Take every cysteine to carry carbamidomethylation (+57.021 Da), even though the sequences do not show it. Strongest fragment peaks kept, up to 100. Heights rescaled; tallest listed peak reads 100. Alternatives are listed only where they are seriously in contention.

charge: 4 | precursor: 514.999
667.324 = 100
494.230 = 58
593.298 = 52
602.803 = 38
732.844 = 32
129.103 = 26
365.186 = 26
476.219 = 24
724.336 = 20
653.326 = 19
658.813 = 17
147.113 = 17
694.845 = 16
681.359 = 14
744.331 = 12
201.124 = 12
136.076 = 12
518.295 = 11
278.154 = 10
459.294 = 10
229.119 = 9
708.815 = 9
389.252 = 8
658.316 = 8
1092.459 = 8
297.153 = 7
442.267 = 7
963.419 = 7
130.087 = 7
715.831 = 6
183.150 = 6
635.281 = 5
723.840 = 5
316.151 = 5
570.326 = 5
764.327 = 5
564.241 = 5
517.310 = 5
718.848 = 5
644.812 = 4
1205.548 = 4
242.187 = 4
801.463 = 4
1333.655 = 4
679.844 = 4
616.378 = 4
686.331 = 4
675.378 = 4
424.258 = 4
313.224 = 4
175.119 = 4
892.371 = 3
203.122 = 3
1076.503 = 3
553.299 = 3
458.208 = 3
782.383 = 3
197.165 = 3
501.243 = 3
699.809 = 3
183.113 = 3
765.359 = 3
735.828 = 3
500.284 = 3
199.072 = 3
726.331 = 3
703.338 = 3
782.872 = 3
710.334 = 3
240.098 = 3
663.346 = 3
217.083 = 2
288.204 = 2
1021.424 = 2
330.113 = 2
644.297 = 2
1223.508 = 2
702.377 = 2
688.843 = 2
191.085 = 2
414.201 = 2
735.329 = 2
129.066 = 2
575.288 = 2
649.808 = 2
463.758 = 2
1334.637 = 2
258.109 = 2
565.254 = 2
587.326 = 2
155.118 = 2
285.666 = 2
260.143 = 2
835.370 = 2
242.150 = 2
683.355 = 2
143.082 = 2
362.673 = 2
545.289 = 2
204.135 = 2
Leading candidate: KLAEQAERYDEMVESMK, probability 99%
Chemical formula: C86H141N23O31S2
Monoisotopic mass: 2055.9605 Da
Matched intensity: 72%
Bond coverage: 15 of 16
Protein match: 14-3-3 protein epsilon (YWHAE, P62258)
Residues: 12-28
Taxon: Homo sapiens
Peak identities:
mz,ion
129.103,y(1)-H2O
130.087,y(1)-NH3
136.076,Y immonium
147.113,y(1)
199.072,ES-H2O internal
201.124,VE-CO internal
217.083,ES internal
229.119,VE internal
240.098,EQ-H2O internal
242.187,b(2)
258.109,EQ internal
260.143,y(2)-H2O
278.154,y(2)
285.666,b(5)++
297.153,y(5)++
313.224,b(3)
316.151,VES internal
362.673,y(6)++
365.186,y(3)
424.258,b(4)-H2O
442.267,b(4)
463.758,b(8)++
476.219,y(4)-H2O
494.230,y(4)
545.289,b(9)++
553.299,b(5)-NH3
564.241,ERYD internal
570.326,b(5)
575.288,y(5)-H2O
593.298,y(5)
602.803,b(10)++
635.281,y(10)-H2O++
644.297,y(10)++
658.316,b(11)-H2O++
658.813,b(11)-NH3++
667.324,b(11)++
686.331,precursor+++
699.809,y(11)-H2O++
708.815,y(11)++
723.840,b(12)-H2O++
724.336,y(6)
732.844,b(12)++
735.329,y(12)-H2O++
735.828,y(12)-H2O++ 13C
744.331,y(12)++
782.383,b(13)++
835.370,y(7)-H2O

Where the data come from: Biological source: Homo sapiens. Spectra were acquired by HCD fragmentation.